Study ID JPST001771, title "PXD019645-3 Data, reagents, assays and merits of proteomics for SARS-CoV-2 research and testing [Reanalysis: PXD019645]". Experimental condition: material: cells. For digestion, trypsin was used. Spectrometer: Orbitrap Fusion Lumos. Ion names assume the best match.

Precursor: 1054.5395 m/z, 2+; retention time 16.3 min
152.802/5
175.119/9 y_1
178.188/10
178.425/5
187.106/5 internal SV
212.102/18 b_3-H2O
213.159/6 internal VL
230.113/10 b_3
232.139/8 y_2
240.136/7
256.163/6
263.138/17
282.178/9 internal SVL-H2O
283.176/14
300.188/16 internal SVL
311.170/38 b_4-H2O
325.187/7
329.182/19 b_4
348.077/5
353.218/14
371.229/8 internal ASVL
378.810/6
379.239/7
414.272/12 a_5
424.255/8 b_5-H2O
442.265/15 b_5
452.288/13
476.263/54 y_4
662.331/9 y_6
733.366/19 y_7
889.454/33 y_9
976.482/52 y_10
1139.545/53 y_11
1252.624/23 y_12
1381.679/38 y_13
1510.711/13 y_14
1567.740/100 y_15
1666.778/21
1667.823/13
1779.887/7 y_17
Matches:
  AASVLVGEELYSGVAADLMGR: 99%
Mass error: +1.2 ppm
Intensity explained: 80%
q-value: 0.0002